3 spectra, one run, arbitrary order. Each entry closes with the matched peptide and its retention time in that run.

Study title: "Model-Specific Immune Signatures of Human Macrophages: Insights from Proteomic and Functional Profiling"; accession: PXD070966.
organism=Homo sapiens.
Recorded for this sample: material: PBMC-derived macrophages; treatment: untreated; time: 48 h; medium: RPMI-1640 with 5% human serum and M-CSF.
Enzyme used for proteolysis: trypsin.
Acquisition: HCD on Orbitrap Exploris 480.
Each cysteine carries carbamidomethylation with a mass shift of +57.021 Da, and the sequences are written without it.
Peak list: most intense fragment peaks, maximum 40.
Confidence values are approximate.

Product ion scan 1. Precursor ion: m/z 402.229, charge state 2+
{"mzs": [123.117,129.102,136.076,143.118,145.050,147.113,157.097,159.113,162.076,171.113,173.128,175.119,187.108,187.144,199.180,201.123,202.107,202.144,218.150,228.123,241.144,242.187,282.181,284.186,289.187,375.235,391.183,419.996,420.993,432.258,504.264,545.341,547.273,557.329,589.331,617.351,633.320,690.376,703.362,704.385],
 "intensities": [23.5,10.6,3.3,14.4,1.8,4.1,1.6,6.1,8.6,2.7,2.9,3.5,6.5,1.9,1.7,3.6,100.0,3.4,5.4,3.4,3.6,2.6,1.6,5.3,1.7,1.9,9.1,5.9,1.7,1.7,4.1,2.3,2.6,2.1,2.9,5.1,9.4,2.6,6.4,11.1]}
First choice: VSLLEDK [0.98]
Explained peaks:
704.39 y6
129.10 y1-H2O
391.18 y3
187.11 b2
159.11 a2
617.35 y5
504.26 y4
147.11 y1
282.18 b3-H2O
Elution time: 19.4 minutes

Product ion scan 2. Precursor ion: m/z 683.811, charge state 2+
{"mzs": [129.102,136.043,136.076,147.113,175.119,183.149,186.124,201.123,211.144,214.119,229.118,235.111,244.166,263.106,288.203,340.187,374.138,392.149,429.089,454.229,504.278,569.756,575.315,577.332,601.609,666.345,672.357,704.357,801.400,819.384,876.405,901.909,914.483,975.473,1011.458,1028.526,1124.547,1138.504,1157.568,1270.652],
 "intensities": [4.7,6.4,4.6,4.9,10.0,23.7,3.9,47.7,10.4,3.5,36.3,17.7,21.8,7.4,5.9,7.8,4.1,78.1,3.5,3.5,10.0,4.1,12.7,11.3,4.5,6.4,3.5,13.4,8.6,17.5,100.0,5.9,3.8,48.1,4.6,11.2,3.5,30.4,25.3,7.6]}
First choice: DLM[Dioxidation]VGDEASELR [0.90]
Explained peaks:
876.41 y8
392.15 b3
975.47 y9
201.12 a2
229.12 b2
1138.50 y10
235.11 internal M[Dioxidation]V-CO
819.38 y7
704.36 y6
575.32 y5
175.12 y1
504.28 y4
263.11 internal M[Dioxidation]V
288.20 y2
569.76 y10++
374.14 b3-H2O
Elution time: 39.3 minutes

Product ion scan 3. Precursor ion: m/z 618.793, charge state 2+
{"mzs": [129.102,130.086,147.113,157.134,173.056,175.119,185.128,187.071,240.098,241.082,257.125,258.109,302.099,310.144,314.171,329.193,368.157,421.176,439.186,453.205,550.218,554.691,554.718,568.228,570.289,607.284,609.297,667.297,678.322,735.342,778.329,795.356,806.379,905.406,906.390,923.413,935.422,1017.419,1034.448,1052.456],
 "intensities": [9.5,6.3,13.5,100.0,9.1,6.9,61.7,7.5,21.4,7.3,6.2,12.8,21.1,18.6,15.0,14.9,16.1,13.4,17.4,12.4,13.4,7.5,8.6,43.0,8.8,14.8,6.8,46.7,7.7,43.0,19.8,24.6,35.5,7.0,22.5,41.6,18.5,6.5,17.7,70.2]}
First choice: ALEQQVEEM[Dioxidation]K [0.90]
Explained peaks:
157.13 a2
1052.46 y8
185.13 b2
667.30 y5
568.23 y4
923.41 y7
795.36 y6
906.39 y7-NH3
240.10 internal EQ-H2O
778.33 y6-NH3
310.14 y2
1034.45 y8-H2O
439.19 y3
314.17 b3
147.11 y1
421.18 y3-H2O
550.22 y4-H2O
258.11 internal EQ
453.21 y7-H2O++
129.10 y1-H2O
570.29 b5
905.41 y7-H2O
130.09 y1-NH3
257.13 internal QQ
Elution time: 19.4 minutes